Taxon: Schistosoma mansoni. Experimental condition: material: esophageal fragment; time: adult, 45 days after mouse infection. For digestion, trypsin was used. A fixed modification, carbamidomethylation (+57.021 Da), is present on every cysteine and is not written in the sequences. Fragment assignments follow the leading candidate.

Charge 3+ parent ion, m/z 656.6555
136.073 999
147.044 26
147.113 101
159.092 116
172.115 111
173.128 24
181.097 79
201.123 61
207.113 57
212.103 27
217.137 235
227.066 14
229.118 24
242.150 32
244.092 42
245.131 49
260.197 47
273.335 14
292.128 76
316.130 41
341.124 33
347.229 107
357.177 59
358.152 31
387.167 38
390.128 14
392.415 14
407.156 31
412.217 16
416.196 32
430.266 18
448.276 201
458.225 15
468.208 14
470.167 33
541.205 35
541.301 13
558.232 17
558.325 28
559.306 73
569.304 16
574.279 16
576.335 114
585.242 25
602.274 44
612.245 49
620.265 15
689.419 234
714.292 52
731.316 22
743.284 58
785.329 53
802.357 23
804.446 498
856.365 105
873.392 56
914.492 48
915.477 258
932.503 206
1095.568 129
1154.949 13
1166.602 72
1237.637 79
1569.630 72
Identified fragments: {"imm Y": 136.073, "y7": 804.446, "y8-NH3": 915.477, "a2": 217.137, "y6": 689.419, "y8": 932.503, "y4": 448.276, "y9": 1095.568, "imm W": 159.092, "y5": 576.335, "y3": 347.229, "b8-NH3": 856.365, "y1": 147.113, "y11": 1237.637, "internal YQ": 292.128, "y5-NH3": 559.306, "y10": 1166.602, "internal SL": 201.123, "internal QDL": 357.177, "b8": 873.392, "b7-NH3": 785.329, "b6-NH3": 714.292, "b2": 245.131, "y8-H2O": 914.492, "y2": 260.197, "b5": 602.274, "internal QD": 244.092, "internal WE": 316.130, "internal WEA": 387.167, "b4": 416.196, "internal LQ": 242.150, "internal YQD": 407.156, "internal GNW": 358.152, "y5-H2O": 558.325, "b5-NH3": 585.242, "internal SL-CO": 173.128, "internal DL": 229.118, "b7": 802.357, "b6": 731.316, "y4-H2O": 430.266, "a5": 574.279, "internal DLQT": 458.225}
Sequences that fit: {"MIGNWEAAYQDLQTSLK": "very strong"}
Chemical formula: C87H134N22O28S; Calculated mass: 1966.9459 Da; Bonds covered: 14 of 16; From protein: Putative heat shock protein 70 (Hsp70)-interacting protein (G4VJJ1); Protein positions: 181-197; Measured neutral mass: 1966.945 Da; Stretches of unproven order: M1-I2, G3-N4